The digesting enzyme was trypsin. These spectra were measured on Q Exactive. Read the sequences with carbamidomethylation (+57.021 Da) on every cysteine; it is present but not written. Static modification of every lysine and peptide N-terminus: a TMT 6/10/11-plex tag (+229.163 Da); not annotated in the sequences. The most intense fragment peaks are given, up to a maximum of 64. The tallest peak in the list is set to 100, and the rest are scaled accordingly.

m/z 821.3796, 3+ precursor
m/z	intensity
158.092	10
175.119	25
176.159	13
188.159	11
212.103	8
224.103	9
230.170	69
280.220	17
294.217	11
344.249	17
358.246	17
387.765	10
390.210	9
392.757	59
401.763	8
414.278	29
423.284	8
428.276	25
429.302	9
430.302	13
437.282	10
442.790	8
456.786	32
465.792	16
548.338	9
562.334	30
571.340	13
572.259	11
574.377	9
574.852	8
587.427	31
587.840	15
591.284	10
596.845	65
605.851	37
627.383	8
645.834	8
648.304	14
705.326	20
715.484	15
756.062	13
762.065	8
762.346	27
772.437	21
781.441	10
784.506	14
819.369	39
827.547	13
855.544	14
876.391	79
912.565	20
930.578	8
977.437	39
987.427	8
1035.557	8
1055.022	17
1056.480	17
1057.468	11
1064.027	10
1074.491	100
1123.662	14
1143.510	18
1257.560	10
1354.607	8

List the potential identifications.
KQS[+79.9663]AGPNS[+79.9663]PTGGGGGGGSGGTR [almost certain]

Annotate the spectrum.
1074.49 -> y14 | 876.39 -> y12 | 230.17 -> whole tag | 392.76 -> b3-H3PO4^2+ | 819.37 -> y11 | 977.44 -> y13 | 456.79 -> b5-H3PO4^2+ | 587.43 -> b1 | 562.33 -> b7-H3PO4^2+ | 762.35 -> y10 | 175.12 -> y1 | 428.28 -> b4-H3PO4^2+ | 705.33 -> y9 | 912.57 -> b5-H3PO4 | 1143.51 -> y15-H3PO4 | 1056.48 -> y14-H2O | 358.25 -> b2^2+ | 715.48 -> b2 | 855.54 -> b4-H3PO4 | 784.51 -> b3-H3PO4 | 648.30 -> y8 | 1123.66 -> b7-H3PO4 | 1057.47 -> y14-NH3 | 572.26 -> y15-H3PO4^2+ | 294.22 -> b1^2+ | 158.09 -> y1-NH3 | 1257.56 -> y16-H3PO4 | 591.28 -> y7 | 390.21 -> y4 | 212.10 -> int(PN) | 645.83 -> b8-H3PO4^2+ | 1354.61 -> y17-H3PO4

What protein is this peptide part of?
Zinc finger SWIM domain-containing protein 8 (ZSWIM8, A7E2V4), residues 46 to 67.